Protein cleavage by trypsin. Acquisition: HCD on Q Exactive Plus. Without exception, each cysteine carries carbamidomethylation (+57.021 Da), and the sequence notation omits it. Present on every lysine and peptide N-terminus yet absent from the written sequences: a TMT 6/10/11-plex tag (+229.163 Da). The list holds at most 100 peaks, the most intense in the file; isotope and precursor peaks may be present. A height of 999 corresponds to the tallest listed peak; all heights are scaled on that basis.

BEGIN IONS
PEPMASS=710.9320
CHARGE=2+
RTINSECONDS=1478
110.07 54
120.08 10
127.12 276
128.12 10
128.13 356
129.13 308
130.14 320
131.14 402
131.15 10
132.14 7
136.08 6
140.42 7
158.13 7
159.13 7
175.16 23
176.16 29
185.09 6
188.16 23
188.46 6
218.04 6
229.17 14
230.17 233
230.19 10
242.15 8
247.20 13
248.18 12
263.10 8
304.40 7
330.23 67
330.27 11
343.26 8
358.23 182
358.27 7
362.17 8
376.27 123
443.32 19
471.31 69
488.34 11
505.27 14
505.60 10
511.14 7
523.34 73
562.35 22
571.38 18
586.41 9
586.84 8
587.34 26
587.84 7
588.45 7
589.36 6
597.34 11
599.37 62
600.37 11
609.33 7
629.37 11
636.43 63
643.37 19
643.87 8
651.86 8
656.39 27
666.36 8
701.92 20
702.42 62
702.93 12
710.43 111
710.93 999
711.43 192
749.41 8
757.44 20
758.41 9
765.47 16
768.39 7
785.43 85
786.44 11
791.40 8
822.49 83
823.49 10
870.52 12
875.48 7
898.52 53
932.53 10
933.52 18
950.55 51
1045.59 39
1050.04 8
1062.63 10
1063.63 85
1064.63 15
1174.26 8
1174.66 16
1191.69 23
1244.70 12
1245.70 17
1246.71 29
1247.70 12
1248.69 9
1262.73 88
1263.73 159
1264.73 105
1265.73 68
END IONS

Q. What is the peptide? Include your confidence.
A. QLQGELFK
ID confidence: 99%

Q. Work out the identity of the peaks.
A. 120.08 = imm(F), 127.12 = reporter, 128.12 = reporter, 128.13 = reporter, 129.13 = reporter, 130.14 = reporter, 131.14 = reporter, 131.15 = reporter, 132.14 = reporter 13C, 230.17 = whole tag, 242.15 = int LQ, 330.23 = a1+, 358.23 = b1+, 376.27 = y1+, 443.32 = a2+, 471.31 = b2+, 523.34 = y2+, 571.38 = a3+, 599.37 = b3+, 600.37 = b3+ 13C, 636.43 = y3+, 656.39 = b4+, 701.92 = precursor-H2O++, 702.42 = precursor-NH3++, 710.93 = precursor++, 711.43 = precursor++ 13C, 757.44 = a5+, 765.47 = y4+, 785.43 = b5+, 786.44 = b5+ 13C, 822.49 = y5+, 870.52 = a6+, 898.52 = b6+, 932.53 = y6-H2O+, 933.52 = y6-NH3+, 950.55 = y6+, 1045.59 = b7+, 1063.63 = y7+, 1064.63 = y7+ 13C

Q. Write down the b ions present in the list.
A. b1, b2, b3, b4, b5, b6 and b7.

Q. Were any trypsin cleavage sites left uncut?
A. There are none.

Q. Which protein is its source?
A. Sugar phosphate phosphatase (CCDC170, A0A8V0XT60), residues 175 to 182.